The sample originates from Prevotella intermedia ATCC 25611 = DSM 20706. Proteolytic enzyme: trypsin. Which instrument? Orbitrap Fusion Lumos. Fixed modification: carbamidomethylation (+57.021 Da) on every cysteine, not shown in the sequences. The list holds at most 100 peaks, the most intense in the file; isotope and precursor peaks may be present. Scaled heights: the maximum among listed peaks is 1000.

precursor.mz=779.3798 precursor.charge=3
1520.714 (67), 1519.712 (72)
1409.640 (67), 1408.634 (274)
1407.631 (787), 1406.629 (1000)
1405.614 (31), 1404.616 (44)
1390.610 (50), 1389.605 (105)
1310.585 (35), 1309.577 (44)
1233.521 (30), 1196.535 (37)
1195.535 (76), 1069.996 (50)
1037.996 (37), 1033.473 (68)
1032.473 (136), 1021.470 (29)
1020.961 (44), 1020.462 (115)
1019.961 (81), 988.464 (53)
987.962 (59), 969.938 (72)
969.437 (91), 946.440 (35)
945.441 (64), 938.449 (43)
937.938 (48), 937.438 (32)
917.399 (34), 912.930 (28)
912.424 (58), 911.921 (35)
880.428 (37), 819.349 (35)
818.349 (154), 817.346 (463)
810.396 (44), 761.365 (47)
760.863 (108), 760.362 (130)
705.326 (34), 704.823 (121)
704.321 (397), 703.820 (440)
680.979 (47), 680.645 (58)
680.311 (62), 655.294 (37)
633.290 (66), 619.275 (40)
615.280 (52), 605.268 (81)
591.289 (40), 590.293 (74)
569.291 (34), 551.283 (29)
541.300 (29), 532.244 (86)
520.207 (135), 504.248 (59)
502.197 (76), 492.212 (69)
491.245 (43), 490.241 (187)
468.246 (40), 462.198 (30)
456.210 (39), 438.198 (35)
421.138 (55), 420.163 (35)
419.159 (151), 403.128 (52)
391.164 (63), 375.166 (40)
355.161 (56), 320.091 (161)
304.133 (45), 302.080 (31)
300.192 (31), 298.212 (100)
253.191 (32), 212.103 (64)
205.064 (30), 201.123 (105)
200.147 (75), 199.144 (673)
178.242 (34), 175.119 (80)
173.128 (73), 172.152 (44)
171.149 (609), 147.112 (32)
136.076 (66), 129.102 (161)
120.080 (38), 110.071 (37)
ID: VVVTN(+0.98)GM(+15.99)VIPNYSKPDDWER (confidence 98%)
Formula: C103H158N26O34S | Monoisotopic mass: 2335.1154 Da | Precursor mass error: +0.9 ppm | Matched intensity: 84% | Backbone bonds with an ion: 14 of 19 | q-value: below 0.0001 | Protein's organism: Prevotella intermedia
Fragment assignments: 175.119 = y_1 | 490.241 = y_3 | 605.268 = y_4 | 817.346 = y_6 | 945.441 = y_7 | 1032.473 = y_8 | 1195.535 = y_9 | 1309.577 = y_10 | 655.294 = y_10++ | 1406.629 = y_11 | 703.820 = y_11++ | 1519.712 = y_12 | 760.362 = y_12++ | 911.921 = y_15++ | 969.437 = y_16++ | 1019.961 = y_17++ | 680.311 = y_17+++ | 199.144 = b_2 | 298.212 = b_3 | 1389.605 = y_11-NH3 | 937.438 = y_16-CH4SO++ | 987.962 = y_17-CH4SO++ | 171.149 = a_2 | 173.128 = internal VT-CO | 201.123 = internal VT | 205.064 = internal GM(+15.99) | 212.103 = internal PN | 300.192 = internal VVT | 304.133 = internal GM(+15.99)V | 320.091 = internal N(+0.98)GM(+15.99) | 375.166 = internal PNY | 419.159 = internal N(+0.98)GM(+15.99)V | 421.138 = internal TN(+0.98)GM(+15.99) | 456.210 = internal KPDD | 462.198 = internal PNYS | 590.293 = internal PNYSK | 136.076 = immonium Y | 172.152 = a_2 13C | 200.147 = b_2 13C | 420.163 = internal N(+0.98)GM(+15.99)V 13C | 491.245 = y_3 13C | 680.645 = y_17+++ 13C | 680.979 = y_17+++ 13C2 | 704.321 = y_11++ 13C | 704.823 = y_11++ 13C2 | 705.326 = y_11++ 13C3 | 760.863 = y_12++ 13C | 761.365 = y_12++ 13C2 | 818.349 = y_6 13C | 819.349 = y_6 13C2 | 912.424 = y_15++ 13C | 912.930 = y_15++ 13C2 | 937.938 = y_16-CH4SO++ 13C | 946.440 = y_7 13C | 969.938 = y_16++ 13C | 988.464 = y_17-CH4SO++ 13C | 1020.462 = y_17++ 13C | 1020.961 = y_17++ 13C2 | 1021.470 = y_17++ 13C3 | 1033.473 = y_8 13C | 1196.535 = y_9 13C | 1310.585 = y_10 13C | 1390.610 = y_11-NH3 13C | 1407.631 = y_11 13C | 1408.634 = y_11 13C2 | 1409.640 = y_11 13C3 | 1520.714 = y_12 13C